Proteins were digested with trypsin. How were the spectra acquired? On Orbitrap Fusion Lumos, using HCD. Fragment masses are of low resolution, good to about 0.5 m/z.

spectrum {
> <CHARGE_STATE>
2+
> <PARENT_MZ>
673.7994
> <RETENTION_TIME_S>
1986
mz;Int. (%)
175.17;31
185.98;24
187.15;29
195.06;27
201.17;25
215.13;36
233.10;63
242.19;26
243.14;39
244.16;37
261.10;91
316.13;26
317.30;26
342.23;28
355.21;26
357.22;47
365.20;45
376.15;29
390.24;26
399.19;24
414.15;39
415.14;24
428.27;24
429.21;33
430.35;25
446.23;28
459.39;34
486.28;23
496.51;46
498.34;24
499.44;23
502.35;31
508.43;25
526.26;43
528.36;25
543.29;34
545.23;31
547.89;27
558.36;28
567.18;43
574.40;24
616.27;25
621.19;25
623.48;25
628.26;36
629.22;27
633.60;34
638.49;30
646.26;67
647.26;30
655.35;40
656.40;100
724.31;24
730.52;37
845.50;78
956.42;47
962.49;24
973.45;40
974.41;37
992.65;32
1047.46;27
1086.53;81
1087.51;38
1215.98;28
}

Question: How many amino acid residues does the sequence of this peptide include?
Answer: 11 residues in total.

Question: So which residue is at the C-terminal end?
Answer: That is lysine (K).

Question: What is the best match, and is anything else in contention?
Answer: MELQDYSDFAK, confident

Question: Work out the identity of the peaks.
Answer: y2-NH3 201.17 | a2 233.10 | b2-H2O 243.14 | b2 261.10 | y3 365.20 | b4 502.35 | y5 567.18 | y6 730.52 | y7 845.50 | y8 973.45 | y9 1086.53 | y9 13C 1087.51

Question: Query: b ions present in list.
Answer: b2 and b4.